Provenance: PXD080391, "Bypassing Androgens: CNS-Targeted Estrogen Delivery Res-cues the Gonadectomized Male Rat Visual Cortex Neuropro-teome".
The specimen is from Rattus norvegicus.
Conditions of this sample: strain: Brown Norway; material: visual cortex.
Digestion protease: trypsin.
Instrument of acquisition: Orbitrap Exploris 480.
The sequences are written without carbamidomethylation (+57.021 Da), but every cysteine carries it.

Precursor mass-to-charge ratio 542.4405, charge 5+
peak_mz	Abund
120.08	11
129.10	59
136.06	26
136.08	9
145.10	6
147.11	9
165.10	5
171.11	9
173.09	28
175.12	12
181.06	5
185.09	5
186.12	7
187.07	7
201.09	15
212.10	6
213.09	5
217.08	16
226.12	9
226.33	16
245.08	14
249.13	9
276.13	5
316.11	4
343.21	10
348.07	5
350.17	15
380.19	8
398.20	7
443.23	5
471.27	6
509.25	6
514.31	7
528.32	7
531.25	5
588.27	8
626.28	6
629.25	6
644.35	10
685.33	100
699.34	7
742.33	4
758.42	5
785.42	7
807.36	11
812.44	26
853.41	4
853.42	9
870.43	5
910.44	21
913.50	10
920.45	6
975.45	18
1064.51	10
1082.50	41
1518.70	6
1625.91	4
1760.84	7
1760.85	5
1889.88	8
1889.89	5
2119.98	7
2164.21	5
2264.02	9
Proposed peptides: {"AEDEGSTEEGGKADEDKSDTEGKPAR": "high"}
Modifications: none
Precursor error: -1.2 ppm
Bond coverage: 11 of 25
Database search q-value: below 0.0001
Taxon: Rattus norvegicus
Order not fixed by the main ion series: A1-E2, G5-S6, T7-E8, G10-K12, A13-D19, T20-E21, G22-K23, P24-A25
Peaks accounted for:
- 173.09: a2
- 175.12: y1
- 201.09: b2
- 316.11: b3
- 343.21: y3
- 528.32: y5
- 758.42: y7
- 1518.70: y14
- 1760.84: y17
- 1889.88: y18
- 2119.98: y20
- 2264.02: y22